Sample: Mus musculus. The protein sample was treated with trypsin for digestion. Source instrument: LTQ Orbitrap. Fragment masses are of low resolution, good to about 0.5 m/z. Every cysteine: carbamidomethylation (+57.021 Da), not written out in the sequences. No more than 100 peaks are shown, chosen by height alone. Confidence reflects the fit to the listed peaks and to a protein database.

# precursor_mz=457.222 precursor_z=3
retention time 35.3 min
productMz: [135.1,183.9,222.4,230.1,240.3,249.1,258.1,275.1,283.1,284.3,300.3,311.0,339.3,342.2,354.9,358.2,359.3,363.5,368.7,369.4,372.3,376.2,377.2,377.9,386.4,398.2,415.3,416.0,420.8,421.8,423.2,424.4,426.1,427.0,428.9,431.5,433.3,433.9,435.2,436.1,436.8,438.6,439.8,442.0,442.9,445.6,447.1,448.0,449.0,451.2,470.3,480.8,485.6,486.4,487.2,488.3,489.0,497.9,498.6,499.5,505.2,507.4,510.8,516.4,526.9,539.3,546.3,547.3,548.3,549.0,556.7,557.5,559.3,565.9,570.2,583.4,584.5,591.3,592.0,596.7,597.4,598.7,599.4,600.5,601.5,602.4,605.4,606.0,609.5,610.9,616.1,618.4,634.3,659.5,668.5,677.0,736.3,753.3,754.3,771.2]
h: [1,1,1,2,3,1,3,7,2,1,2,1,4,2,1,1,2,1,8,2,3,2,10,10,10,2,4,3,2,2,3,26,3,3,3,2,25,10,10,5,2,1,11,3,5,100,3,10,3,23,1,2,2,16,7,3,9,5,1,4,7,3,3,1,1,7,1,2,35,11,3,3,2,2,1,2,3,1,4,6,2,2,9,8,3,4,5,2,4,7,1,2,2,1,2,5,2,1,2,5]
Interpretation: CNTEEHIFVSK(+6)
Est. probability: 0.99
Modifications: a heavy SILAC label on K11
Molecular formula: C52[13C]6H90N16O20S
Matched intensity: 33%
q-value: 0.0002
From protein: Lysosome-associated membrane glycoprotein 1 (Lamp1, P11438)
Protein's organism: Mus musculus
Measured neutral mass: 1368.644 Da
Stretches of unproven order: C1-N2, F8-K11
Marked peaks:
548.3	y9²⁺
424.4	y7-H2O²⁺
433.3	y7²⁺
451.2	precursor-H2O³⁺
486.4	y4
377.2	b6-H2O²⁺
386.4	b6²⁺
599.4	y5
368.7	y6²⁺
275.1	b2
505.2	b4
771.2	b6
258.1	b2-NH3
376.2	b3